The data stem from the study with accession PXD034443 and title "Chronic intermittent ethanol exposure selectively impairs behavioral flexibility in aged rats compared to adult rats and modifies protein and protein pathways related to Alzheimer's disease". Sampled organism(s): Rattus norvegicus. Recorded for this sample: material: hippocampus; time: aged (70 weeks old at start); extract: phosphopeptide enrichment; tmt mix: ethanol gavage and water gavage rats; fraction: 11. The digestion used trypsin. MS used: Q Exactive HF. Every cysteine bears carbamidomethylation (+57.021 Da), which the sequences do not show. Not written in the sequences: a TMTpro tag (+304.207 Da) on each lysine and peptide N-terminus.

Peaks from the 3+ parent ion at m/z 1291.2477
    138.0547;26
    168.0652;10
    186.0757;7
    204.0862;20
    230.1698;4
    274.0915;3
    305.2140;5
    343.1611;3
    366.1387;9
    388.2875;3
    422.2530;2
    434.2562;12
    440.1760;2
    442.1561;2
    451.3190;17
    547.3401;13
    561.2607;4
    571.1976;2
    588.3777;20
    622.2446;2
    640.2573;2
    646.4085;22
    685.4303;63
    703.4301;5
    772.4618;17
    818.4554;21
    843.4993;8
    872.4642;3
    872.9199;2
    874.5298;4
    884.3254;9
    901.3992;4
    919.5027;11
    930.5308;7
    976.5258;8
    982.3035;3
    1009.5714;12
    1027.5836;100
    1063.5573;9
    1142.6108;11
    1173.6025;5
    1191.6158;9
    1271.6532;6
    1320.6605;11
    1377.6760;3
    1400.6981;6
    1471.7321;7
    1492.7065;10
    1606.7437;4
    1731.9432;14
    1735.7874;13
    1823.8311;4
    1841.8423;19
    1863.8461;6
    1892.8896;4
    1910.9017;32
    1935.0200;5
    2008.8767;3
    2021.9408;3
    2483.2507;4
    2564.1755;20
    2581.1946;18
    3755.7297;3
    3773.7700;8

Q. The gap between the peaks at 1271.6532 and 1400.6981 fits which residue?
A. The peaks are 129.0449 apart, matching glutamate (E) with residue mass 129.0426.

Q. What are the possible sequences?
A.
1. ELVGDTGSQEGDNEQPS[Phospho]GSEAEEDPSASPHK | 85%
2. ELVGDTGSQEGDNEQPSGS[Phospho]EAEEDPSASPHK | 10%
The site of the modification is ambiguous.

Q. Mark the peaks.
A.
y(7) 1027.5836
y(3) 685.4303
y(16)-H3PO4 1910.9017
b(3) 646.4085
b(5) 818.4554
y(2) 588.3777
y(1) 451.3190
y(4) 772.4618
b(14) 1735.7874
b(2) 547.3401
y(7)-H2O 1009.5714
b(1) 434.2562
b(10) 1320.6605
y(8) 1142.6108
b(6) 919.5027
b(12) 1492.7065
b(9) 1191.6158
b(8) 1063.5573
b(7) 976.5258
y(5) 843.4993
y(6) 930.5308
y(11) 1471.7321
y(9) 1271.6532
y(10) 1400.6981
b(15) 1863.8461
cleaved tag 305.2140
b(4) 703.4301
b(9)-H2O 1173.6025
b(13) 1606.7437
PSAS internal 343.1611
b(11) 1377.6760
y(16) 2008.8767
y(14)^2 872.9199
y(5)^2 422.2530

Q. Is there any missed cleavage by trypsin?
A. Missed cleavages: none.

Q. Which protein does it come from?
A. Small integral membrane protein 13 (Smim13, D3ZR35), residues 43 to 73.